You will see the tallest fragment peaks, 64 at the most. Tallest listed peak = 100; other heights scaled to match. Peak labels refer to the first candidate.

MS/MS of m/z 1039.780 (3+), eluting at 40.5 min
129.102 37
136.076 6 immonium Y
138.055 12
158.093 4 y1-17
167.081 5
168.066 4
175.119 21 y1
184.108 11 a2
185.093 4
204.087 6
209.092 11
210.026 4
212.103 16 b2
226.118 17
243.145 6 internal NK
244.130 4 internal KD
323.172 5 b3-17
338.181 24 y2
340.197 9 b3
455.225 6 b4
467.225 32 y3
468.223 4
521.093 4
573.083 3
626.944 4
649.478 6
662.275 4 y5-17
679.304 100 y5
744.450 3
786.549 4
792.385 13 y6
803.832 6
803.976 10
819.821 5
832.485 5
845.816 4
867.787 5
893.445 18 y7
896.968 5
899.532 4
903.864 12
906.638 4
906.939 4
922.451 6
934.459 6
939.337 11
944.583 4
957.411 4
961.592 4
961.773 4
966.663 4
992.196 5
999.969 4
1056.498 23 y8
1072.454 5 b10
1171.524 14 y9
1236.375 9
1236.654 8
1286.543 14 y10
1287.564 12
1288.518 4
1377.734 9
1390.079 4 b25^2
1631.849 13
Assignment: PNKDTSENADGQSDENKDDYTIPDEYR isolated at M+1 90%
Modifications: none
Calculated mass: 3115.3126 Da
Share of listed intensity explained: 53%
Backbone bonds with an ion: 13 of 26
Measured neutral mass: 3116.318 Da (M+1 peak)

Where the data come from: Species: Homo sapiens. Sample details: material: peripheral blood mononuclear cells; treatment: inflammatory stimulation; extract: nuclear proteins; method: Q Exactive LC-MS/MS. Fragment ions were generated by HCD.